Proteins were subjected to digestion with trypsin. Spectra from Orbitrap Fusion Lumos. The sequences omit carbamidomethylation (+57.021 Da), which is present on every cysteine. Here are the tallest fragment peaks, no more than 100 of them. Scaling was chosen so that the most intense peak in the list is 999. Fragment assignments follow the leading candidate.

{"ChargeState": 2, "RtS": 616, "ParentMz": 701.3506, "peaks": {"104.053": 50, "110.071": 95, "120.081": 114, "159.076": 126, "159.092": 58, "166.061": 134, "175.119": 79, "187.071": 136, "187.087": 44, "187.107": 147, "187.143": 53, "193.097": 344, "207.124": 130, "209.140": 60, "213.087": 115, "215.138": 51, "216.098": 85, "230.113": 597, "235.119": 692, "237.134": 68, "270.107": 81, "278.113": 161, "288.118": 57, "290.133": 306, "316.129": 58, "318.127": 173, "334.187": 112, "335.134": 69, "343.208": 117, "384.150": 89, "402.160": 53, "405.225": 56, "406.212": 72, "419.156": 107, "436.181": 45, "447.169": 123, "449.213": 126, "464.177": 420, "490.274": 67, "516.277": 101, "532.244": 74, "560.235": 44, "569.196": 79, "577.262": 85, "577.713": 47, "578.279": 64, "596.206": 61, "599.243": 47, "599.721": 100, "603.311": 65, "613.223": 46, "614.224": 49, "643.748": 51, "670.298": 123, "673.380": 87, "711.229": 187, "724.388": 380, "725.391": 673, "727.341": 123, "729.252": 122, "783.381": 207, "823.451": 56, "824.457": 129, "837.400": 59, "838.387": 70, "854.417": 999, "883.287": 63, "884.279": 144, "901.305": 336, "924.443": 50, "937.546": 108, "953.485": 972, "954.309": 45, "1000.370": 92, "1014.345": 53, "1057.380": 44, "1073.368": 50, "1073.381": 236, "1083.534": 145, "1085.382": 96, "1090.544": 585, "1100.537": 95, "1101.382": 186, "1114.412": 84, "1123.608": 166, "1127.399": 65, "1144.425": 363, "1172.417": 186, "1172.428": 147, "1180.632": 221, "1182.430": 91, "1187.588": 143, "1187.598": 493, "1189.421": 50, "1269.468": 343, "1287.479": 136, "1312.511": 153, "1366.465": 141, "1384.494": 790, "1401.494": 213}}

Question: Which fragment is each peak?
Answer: [(175.119, "y1"), (670.298, "y5"), (783.381, "y6"), (854.417, "y7"), (953.485, "y8"), (1090.544, "y9"), (1187.598, "y10"), (449.213, "b4"), (405.225, "y3-H2O"), (406.212, "y3-NH3"), (187.107, "a2"), (334.187, "int. VPH"), (110.071, "imm. H"), (120.081, "imm. F")]

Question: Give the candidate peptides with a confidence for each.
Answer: DVPHVALSCTFR 0.99

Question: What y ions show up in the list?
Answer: y1, y5, y6, y7, y8, y9 and y10.